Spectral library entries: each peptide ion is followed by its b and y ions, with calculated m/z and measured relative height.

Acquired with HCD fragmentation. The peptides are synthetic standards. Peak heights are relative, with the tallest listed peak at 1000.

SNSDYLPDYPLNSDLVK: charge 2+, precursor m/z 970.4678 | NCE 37
Ion at 147.113, int. 150 [y1]
Ion at 202.082, int. 1000 [b2]
Ion at 246.181, int. 80 [y2]
Ion at 289.114, int. 270 [b3]
Ion at 359.265, int. 50 [y3]
Ion at 404.141, int. 500 [b4]
Ion at 474.292, int. 130 [y4]
Ion at 561.324, int. 270 [y5]
Ion at 567.205, int. 70 [b5]
Ion at 675.367, int. 300 [y6]
Ion at 885.504, int. 890 [y8]
Ion at 1048.567, int. 420 [y9]
Ion at 1163.594, int. 50 [y10]
Ion at 1260.647, int. 920 [y11]
Ion at 1373.731, int. 60 [y12]

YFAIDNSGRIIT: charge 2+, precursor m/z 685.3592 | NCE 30
Ion at 120.066, int. 80 [y1]
Ion at 233.150, int. 50 [y2]
Ion at 311.139, int. 1000 [b2]
Ion at 382.176, int. 720 [b3]
Ion at 495.260, int. 40 [b4]
Ion at 512.746, int. 120 [b9²⁺]
Ion at 559.356, int. 110 [y5]
Ion at 569.288, int. 50 [b10²⁺]
Ion at 610.287, int. 20 [b5]
Ion at 625.830, int. 40 [b11²⁺]
Ion at 646.388, int. 130 [y6]
Ion at 760.431, int. 320 [y7]
Ion at 875.458, int. 850 [y8]
Ion at 988.542, int. 420 [y9]
Ion at 1024.485, int. 90 [b9]
Ion at 1059.579, int. 800 [y10]
Ion at 1137.569, int. 130 [b10]
Ion at 1206.648, int. 70 [y11]

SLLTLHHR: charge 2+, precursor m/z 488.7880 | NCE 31
Ion at 175.119, int. 250 [y1]
Ion at 201.123, int. 580 [b2]
Ion at 281.664, int. 60 [y4²⁺]
Ion at 312.178, int. 270 [y2]
Ion at 314.207, int. 100 [b3]
Ion at 332.188, int. 240 [y5²⁺]
Ion at 388.730, int. 550 [y6²⁺]
Ion at 415.255, int. 90 [b4]
Ion at 445.272, int. 90 [y7²⁺]
Ion at 449.237, int. 450 [y3]
Ion at 562.321, int. 370 [y4]
Ion at 663.369, int. 1000 [y5]
Ion at 665.398, int. 50 [b6]
Ion at 776.453, int. 850 [y6]
Ion at 802.457, int. 30 [b7]

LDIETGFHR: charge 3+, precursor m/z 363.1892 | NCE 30
Ion at 156.593, int. 30 [y2²⁺]
Ion at 175.119, int. 360 [y1]
Ion at 229.118, int. 360 [b2]
Ion at 230.127, int. 70 [y3²⁺]
Ion at 258.638, int. 70 [y4²⁺]
Ion at 309.161, int. 110 [y5²⁺]
Ion at 312.178, int. 250 [y2]
Ion at 373.683, int. 40 [y6²⁺]
Ion at 430.225, int. 20 [y7²⁺]
Ion at 459.246, int. 130 [y3]
Ion at 516.268, int. 510 [y4]
Ion at 617.315, int. 1000 [y5]
Ion at 746.358, int. 890 [y6]

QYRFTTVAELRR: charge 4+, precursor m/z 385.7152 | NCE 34
Ion at 166.114, int. 10 [y2²⁺]
Ion at 175.119, int. 570 [y1]
Ion at 222.656, int. 1000 [y3²⁺]
Ion at 287.177, int. 80 [y4²⁺]
Ion at 322.696, int. 830 [y5²⁺]
Ion at 331.220, int. 30 [y2]
Ion at 372.230, int. 860 [y6²⁺]
Ion at 416.911, int. 100 [y10³⁺]
Ion at 422.754, int. 710 [y7²⁺]
Ion at 444.304, int. 60 [y3]
Ion at 448.230, int. 30 [b3]
Ion at 455.914, int. 40 [b11³⁺]
Ion at 471.265, int. 270 [y11³⁺]
Ion at 473.277, int. 190 [y8²⁺]
Ion at 546.812, int. 90 [y9²⁺]
Ion at 573.347, int. 40 [y4]
Ion at 644.384, int. 100 [y5]
Ion at 743.452, int. 10 [y6]

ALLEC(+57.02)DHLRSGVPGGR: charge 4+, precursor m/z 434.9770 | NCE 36
Ion at 175.119, int. 140 [y1]
Ion at 185.128, int. 180 [b2]
Ion at 193.611, int. 170 [y4²⁺]
Ion at 289.162, int. 170 [y3]
Ion at 345.865, int. 20 [y10³⁺]
Ion at 370.190, int. 20 [b9³⁺]
Ion at 386.215, int. 610 [y4]
Ion at 393.222, int. 90 [y8²⁺]
Ion at 437.551, int. 30 [y12³⁺]
Ion at 449.764, int. 200 [y9²⁺]
Ion at 518.294, int. 1000 [y10²⁺]
Ion at 542.305, int. 70 [y6]
Ion at 575.807, int. 280 [y11²⁺]
Ion at 629.337, int. 180 [y7]
Ion at 655.823, int. 790 [y12²⁺]
Ion at 720.344, int. 670 [y13²⁺]
Ion at 776.886, int. 70 [y14²⁺]